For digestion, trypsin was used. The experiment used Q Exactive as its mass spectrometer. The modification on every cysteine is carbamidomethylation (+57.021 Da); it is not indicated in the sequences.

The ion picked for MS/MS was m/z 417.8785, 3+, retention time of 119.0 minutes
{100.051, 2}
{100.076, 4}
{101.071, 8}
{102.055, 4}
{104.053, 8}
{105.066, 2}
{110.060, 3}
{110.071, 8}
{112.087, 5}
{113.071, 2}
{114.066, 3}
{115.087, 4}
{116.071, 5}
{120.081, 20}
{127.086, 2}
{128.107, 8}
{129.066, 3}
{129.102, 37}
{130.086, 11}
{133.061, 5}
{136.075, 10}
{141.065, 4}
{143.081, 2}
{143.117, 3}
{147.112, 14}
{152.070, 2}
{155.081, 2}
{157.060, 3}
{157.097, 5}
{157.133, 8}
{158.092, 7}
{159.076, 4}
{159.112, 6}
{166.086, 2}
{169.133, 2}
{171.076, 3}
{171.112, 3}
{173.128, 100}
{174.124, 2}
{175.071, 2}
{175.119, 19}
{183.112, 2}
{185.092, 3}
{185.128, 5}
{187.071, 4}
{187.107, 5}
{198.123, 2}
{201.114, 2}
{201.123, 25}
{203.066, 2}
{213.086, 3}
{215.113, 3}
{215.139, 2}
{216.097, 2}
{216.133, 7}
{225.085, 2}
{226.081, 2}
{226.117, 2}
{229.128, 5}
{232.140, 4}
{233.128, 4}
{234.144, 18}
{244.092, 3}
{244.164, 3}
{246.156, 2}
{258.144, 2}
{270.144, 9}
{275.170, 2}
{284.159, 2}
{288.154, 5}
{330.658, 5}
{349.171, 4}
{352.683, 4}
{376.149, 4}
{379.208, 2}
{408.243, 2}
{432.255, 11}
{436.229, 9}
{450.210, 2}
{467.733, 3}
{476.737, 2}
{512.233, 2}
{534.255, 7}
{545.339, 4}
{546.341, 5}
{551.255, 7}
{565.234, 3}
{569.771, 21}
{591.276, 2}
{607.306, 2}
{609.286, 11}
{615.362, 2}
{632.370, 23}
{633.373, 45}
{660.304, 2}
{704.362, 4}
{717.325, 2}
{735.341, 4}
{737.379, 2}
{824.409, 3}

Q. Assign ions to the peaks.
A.
m/z 101.071: immonium Q
m/z 129.102: y1-H2O
m/z 130.086: y1-NH3
m/z 136.075: immonium Y
m/z 147.112: y1
m/z 157.133: a2
m/z 166.086: y3-H2O++
m/z 185.128: b2
m/z 216.133: y2-H2O
m/z 234.144: y2
m/z 349.171: y3
m/z 467.733: y8-H2O++
m/z 476.737: y8++
m/z 512.233: y4
m/z 534.255: y9++
m/z 569.771: y10++
m/z 591.276: y5-H2O
m/z 609.286: y5
m/z 737.379: y6
m/z 824.409: y7

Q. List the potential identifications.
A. IADQSKPYDSK
Estimated probability: 0.99

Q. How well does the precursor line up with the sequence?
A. The calculated m/z is 417.8787, so the error is -0.5 ppm.

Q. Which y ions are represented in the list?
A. y1, y2, y3, y4, y5, y6, y7, y8, y9 and y10.

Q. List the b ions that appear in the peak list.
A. b2.